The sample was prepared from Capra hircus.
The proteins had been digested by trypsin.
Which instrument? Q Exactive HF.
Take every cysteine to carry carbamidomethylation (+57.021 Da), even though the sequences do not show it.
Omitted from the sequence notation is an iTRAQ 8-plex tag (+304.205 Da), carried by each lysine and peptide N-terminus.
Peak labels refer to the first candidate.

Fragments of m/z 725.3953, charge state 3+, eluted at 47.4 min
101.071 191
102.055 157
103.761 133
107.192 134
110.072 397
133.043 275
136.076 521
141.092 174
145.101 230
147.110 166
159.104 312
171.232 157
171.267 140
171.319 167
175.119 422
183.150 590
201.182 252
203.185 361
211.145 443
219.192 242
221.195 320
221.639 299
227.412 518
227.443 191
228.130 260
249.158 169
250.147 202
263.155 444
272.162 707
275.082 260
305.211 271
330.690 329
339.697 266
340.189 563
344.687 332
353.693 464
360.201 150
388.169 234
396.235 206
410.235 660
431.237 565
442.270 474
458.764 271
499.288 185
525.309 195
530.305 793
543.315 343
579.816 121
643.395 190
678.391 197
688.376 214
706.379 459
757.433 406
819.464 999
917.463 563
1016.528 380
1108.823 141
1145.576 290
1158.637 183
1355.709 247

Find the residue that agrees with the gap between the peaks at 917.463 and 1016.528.
That is a gap of 99.065, so it matches valine (V) (residue mass 99.068).

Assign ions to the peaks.
101.071 immonium Q, 102.055 immonium E, 110.072 immonium H, 133.043 immonium C(cam), 136.076 immonium Y, 175.119 y1, 183.150 internal LP-CO, 211.145 internal LP, 221.639 b1^2, 263.155 b2-H2O^2, 272.162 b2^2, 275.082 internal CN, 305.211 cleaved tag, 344.687 b3-H2O^2, 353.693 b3^2, 360.201 y3, 410.235 b4^2, 431.237 y4, 442.270 b1, 458.764 b5^2, 525.309 b2-H2O, 530.305 y5, 543.315 b2, 579.816 b7^2, 643.395 y6, 678.391 a3, 688.376 b3-H2O, 706.379 b3, 757.433 y7, 819.464 b4, 917.463 y8, 1016.528 y9, 1145.576 y10, 1158.637 b7, 1355.709 y12

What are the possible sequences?
HTYLPLEVCNIVAGQR, almost certain, 99%

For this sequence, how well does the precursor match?
Error in ppm: +0.9 (calculated m/z 725.3946).

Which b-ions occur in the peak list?
b1, b2, b3, b4, b5 and b7.

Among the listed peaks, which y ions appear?
y1, y3, y4, y5, y6, y7, y8, y9, y10 and y12.

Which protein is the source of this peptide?
Protein argonaute-1 (AGO1, A0A452EA33), residues 393 to 408 (not unique: other genes encoding it, 38).